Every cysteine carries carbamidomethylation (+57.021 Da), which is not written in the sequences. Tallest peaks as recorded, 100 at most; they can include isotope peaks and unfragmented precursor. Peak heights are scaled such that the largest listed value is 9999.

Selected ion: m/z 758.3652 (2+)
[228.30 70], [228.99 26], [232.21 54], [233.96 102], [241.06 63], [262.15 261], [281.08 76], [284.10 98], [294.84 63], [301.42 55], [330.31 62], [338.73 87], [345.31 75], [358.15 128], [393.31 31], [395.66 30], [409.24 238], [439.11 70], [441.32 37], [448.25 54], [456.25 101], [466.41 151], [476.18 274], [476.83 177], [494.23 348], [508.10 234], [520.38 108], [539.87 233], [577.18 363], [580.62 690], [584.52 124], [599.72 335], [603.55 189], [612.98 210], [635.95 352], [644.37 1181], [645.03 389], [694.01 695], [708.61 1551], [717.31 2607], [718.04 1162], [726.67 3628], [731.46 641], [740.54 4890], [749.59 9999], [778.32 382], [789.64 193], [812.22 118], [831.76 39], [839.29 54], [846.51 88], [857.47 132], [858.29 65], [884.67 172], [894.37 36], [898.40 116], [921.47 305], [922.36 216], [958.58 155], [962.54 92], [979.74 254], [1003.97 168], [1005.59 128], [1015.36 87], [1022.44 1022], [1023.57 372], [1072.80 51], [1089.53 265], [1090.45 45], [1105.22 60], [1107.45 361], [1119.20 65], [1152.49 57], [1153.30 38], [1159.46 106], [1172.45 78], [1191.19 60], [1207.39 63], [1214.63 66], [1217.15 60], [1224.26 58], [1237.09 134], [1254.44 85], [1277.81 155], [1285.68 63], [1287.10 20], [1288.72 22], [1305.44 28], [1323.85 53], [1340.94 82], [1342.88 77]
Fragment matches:
y2 +SR 262.15
y3 +M(+15.99) 409.24
y6 +QLQ 778.32
y7 +E(+14.02) 921.47
y8 +T 1022.44
y9^2 +H 580.62
y11^2 +AG 644.37
y12^2 +V 694.01
b5 494.23
b10 1107.45
b5-H2O 476.18
b6-H2O 577.18
b10-H2O 1089.53
precursor-H2O^2 749.59
y7 isotope 922.36
y8 isotope 1023.57
Suggested sequence: EVAGHTE(+14.02)QLQM(+15.99)SR 90%
Mods: methylation on E7 and oxidation on M11; Chemical formula: C61H102N20O23S; Precursor error: +0.7 ppm; Bonds covered: 8 of 12; Order taken from the database: A3-G4, Q8-Q10, S12-R13

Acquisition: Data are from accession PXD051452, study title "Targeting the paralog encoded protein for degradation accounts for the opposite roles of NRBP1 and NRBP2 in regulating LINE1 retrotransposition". Sample origin: Homo sapiens. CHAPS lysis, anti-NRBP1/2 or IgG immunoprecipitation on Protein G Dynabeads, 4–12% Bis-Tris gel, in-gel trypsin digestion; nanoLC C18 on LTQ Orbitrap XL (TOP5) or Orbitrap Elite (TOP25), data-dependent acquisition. Sample conditions: strain: MCF-7; material: cells; extract: immunoprecipitate, in-gel trypsin digest. The proteins had been digested by trypsin. Fragments were measured at unit resolution, so match them within 0.5 m/z.